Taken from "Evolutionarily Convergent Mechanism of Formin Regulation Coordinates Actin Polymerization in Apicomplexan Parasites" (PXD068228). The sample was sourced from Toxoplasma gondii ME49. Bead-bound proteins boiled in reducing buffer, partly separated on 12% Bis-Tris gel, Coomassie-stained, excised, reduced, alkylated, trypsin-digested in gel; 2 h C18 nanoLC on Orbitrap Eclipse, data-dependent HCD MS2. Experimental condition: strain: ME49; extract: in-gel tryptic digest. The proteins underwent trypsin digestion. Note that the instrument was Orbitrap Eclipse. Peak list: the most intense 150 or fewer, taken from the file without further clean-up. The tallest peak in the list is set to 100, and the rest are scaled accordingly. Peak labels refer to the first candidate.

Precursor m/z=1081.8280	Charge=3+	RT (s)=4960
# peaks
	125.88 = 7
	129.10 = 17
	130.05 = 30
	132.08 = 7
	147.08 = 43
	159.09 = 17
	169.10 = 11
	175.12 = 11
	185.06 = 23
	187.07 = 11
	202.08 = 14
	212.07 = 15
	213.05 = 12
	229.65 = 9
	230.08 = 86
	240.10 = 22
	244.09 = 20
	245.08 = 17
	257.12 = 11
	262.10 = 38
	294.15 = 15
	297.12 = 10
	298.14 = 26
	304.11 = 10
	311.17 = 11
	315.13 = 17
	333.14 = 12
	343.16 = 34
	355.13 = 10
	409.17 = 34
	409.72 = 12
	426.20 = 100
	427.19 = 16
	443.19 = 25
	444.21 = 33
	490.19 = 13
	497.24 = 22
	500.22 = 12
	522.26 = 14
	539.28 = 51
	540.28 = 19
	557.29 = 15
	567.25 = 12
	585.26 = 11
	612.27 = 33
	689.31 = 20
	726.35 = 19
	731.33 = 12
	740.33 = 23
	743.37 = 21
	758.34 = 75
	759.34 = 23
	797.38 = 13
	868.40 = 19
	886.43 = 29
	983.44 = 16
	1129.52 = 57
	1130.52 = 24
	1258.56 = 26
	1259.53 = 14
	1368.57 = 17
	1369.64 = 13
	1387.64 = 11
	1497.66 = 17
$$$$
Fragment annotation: 147.08 y1, 262.10 y2, 333.14 y3, 758.34 y7, 886.43 y8, 1129.52 y11, 1258.56 y12, 230.08 b2, 343.16 b3, 444.21 b4, 557.29 b5, 743.37 b6, 130.05 y1-17, 244.09 y2-18, 245.08 y2-17, 315.13 y3-18, 443.19 y4-18, 1497.66 y14-17, 212.07 b2-18, 213.05 b2-17, 426.20 b4-18, 539.28 b5-18, 726.35 b6-17, 202.08 a2, 169.10 internal PA, 187.07 internal AD, 257.12 internal QQ, 298.14 internal PAE, 304.11 internal TSD, 490.19 internal WTSD, 497.24 internal PAEQA, 612.27 internal PAEQAD, 159.09 Imm-W, 759.34 y7 isotope, 1130.52 y11 isotope
Proposed peptide: DNLTLWTSDLQADQQQQEGGEKPAEQADQ, very likely, 90%
Modifications: none
Chemical formula: C134H207N39O55
Bonds covered: 12 of 28
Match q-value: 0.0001
From protein: 14-3-3 protein (TGME49_263090, A0A125YLJ4)